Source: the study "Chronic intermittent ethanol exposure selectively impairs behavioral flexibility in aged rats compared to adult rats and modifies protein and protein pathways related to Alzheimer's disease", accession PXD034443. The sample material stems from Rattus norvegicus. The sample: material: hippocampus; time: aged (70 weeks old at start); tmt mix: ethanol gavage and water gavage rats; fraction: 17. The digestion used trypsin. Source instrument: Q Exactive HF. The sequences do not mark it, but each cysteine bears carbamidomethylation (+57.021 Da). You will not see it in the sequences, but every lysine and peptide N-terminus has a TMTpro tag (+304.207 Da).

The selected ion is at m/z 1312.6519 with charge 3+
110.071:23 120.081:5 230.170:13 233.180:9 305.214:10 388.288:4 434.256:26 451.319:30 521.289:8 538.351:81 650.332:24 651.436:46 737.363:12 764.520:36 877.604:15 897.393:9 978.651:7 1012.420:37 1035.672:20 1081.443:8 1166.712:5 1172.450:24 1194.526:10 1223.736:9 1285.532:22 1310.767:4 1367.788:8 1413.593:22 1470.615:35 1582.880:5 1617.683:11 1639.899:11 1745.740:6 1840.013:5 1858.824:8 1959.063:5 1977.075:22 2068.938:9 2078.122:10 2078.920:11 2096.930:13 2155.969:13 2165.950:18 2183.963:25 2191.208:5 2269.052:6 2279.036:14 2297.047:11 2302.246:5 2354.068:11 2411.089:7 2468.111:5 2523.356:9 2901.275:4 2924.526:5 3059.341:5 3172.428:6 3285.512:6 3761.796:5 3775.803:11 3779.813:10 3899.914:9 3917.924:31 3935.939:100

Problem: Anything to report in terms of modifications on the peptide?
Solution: No, none.

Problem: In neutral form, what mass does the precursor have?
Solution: The expression (m/z − 1.00728) × 3 evaluates to 3934.934 Da.

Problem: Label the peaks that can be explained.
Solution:
3935.939	precursor
538.351	y2
651.436	y3
1012.420	b6
764.520	y4
1470.615	b10
451.319	y1
434.256	b1
2183.963	b16
1172.450	b7
650.332	b3
110.071	H immonium
1285.532	b8
1413.593	b9
1977.075	y18
1035.672	y7
2165.950	b16-H2O
877.604	y5
2279.036	b17-H2O
2096.930	b15
2155.969	a16
737.363	b4
2354.068	b18
1639.899	y15
2297.047	b17
2078.920	b15-H2O
1617.683	b11
2078.122	y19
305.214	tag ion
1223.736	y9
2523.356	y23
2068.938	a15
897.393	b5
1858.824	b13
1367.788	y11
521.289	b2
978.651	y6
2411.089	b19
3285.512	b29
2269.052	a17
3172.428	b28
1745.740	b12
2468.111	b20
1959.063	y18-H2O
2924.526	y26
1840.013	y17
2191.208	y20
2302.246	y21-NH3
120.081	F immonium
3059.341	b27
1166.712	y8
1582.880	y14
1310.767	y10
2901.275	b25

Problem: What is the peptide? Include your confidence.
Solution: ESESCDCLQGFQLTHSLGGGTGSGMGTLLISK [0.99]

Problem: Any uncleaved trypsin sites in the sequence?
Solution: No missed cleavages.